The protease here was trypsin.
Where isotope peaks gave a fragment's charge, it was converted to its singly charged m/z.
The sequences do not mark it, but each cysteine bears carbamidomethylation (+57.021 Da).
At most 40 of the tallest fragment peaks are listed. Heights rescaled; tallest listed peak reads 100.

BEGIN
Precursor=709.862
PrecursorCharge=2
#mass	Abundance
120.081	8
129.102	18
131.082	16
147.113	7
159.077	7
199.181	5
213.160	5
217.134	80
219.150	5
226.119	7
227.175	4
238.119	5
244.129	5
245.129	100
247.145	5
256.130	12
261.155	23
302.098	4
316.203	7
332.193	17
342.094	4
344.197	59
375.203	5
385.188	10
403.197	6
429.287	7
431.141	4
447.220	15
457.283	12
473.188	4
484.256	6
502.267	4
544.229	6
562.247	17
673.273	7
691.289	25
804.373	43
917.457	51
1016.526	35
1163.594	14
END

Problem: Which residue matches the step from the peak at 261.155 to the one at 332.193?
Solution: Between the peaks lies a gap of 71.038, matching alanine (A), for which the residue mass is 71.037.

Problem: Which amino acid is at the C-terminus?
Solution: K = lysine.

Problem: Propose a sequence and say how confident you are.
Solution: SAPFVIIEDDANK
Posterior probability: 0.99
Lower-ranked matches: nothing close

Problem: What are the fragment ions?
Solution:
* 147.113 = y1
* 261.155 = y2
* 332.193 = y3
* 447.220 = y4
* 562.247 = y5
* 691.289 = y6
* 804.373 = y7
* 917.457 = y8
* 1016.526 = y9
* 1163.594 = y10
* 159.077 = b2
* 256.130 = b3
* 403.197 = b4
* 502.267 = b5
* 129.102 = y1-H2O
* 244.129 = y2-NH3
* 673.273 = y6-H2O
* 238.119 = b3-H2O
* 385.188 = b4-H2O
* 484.256 = b5-H2O
* 131.082 = a2
* 375.203 = a4
* 199.181 = internal II-CO
* 213.160 = internal VI
* 217.134 = internal PF-CO
* 219.150 = internal FV-CO
* 227.175 = internal II
* 245.129 = internal PF
* 247.145 = internal FV
* 302.098 = internal DDA
* 344.197 = internal PFV
* 431.141 = internal EDDA
* 457.283 = internal PFVI
* 473.188 = internal IEDD
* 120.081 = imm F

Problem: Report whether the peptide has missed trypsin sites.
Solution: Zero missed sites.